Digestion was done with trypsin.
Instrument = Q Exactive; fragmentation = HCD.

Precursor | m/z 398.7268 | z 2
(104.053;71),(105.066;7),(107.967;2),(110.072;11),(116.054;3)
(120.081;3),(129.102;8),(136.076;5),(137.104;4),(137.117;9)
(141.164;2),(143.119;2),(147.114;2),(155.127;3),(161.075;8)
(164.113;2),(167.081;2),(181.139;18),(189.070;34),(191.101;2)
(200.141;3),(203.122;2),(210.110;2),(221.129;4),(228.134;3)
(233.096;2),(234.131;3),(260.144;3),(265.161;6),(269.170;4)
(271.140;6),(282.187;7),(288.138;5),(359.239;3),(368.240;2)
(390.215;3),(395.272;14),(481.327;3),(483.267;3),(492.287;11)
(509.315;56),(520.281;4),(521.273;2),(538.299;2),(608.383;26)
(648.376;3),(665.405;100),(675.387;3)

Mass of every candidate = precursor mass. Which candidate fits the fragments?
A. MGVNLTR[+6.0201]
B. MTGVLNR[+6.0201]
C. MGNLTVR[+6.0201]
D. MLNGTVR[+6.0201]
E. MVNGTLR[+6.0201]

Answer: A
The counts of b and y ions that match are 8 for A, 3 for B, 4 for C, 2 for D and 3 for E.

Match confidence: 99%
Peak annotations:
y6: 665.405
M immonium: 104.053
y4: 509.315
b2: 189.070
y5: 608.383
y1: 181.139
y3: 395.272
y4-NH3: 492.287
a2: 161.075
y2: 282.187
int(GVN): 271.140
y2-NH3: 265.161
b3: 288.138
a3: 260.144
y6-NH3: 648.376
int(NL): 228.134
prec-NH3^2+: 390.215
int(NL-CO): 200.141
y1-NH3: 164.113